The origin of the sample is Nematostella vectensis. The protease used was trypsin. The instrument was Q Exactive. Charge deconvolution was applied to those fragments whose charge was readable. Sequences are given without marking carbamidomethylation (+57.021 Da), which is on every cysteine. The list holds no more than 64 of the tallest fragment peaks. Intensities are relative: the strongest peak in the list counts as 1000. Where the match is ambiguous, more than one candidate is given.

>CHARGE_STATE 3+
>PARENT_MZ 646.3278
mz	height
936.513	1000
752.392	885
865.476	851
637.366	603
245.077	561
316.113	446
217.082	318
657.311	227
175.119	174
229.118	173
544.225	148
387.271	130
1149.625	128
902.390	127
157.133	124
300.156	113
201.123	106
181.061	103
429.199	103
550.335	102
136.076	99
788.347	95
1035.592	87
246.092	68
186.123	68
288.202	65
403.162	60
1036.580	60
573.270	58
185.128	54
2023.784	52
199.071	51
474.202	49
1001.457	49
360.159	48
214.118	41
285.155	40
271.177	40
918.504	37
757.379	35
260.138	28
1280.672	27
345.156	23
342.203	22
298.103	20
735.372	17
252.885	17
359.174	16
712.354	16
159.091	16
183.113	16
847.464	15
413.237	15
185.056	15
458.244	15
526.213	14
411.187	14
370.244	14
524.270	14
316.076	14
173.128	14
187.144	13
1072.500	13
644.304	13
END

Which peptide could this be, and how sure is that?
DEAIDLMNVALDSYVIR [confident, 99%]

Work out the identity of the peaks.
136.076 Imm-Y
157.133 internal-AI-CO
175.119 y(1)
185.128 internal-AI
186.123 internal-NV-CO
201.123 internal-ID-CO
214.118 internal-NV
217.082 a(2)
229.118 internal-ID
245.077 b(2)
246.092 internal-MN
271.177 y(2)-NH3
285.155 internal-NVA
288.202 y(2)
298.103 b(3)-H2O
300.156 internal-AID
316.113 b(3)
342.203 internal-IDL
345.156 internal-MNV
359.174 internal-LMN
360.159 internal-DLM
370.244 y(3)-NH3
387.271 y(3)
411.187 b(4)-H2O
413.237 internal-AIDL
429.199 b(4)
458.244 internal-LMNV
474.202 internal-DLMN
526.213 b(5)-H2O
544.225 b(5)
550.335 y(4)
637.366 y(5)
657.311 b(6)
735.372 y(6)-NH3
752.392 y(6)
788.347 b(7)
847.464 y(7)-H2O
865.476 y(7)
902.390 b(8)
918.504 y(8)-H2O
936.513 y(8)
1001.457 b(9)
1035.592 y(9)
1072.500 b(10)
1149.625 y(10)
1280.672 y(11)

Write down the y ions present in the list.
y1, y2, y3, y4, y5, y6, y7, y8, y9, y10 and y11.